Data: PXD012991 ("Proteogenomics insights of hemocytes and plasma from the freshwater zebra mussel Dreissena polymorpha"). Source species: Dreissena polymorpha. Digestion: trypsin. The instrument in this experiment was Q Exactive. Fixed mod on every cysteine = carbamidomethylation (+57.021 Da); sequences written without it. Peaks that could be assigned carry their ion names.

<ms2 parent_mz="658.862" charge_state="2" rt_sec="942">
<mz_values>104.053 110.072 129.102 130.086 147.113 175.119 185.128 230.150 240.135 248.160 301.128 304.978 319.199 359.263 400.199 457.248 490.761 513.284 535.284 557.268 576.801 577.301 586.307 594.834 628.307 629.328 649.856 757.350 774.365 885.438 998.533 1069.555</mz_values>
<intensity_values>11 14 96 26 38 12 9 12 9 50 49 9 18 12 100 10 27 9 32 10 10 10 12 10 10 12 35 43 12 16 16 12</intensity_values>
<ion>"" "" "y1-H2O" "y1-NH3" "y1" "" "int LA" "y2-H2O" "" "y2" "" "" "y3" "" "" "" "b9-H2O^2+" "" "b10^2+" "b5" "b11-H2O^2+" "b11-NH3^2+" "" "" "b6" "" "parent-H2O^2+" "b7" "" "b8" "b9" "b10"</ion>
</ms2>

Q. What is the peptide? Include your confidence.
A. ERAAEAEKLATK, probability 98%

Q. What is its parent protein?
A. Drebrin-like protein (DPMN_098382, A0A9D4R6M6), residues 198 to 209.

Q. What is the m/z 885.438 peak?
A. At m/z 885.438 the ion is b8, which denotes the first 8 residues (ERAAEAEK), charge 1+.

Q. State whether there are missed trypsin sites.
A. 2 altogether: after R2 and K8.

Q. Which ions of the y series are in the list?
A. y1, y2 and y3.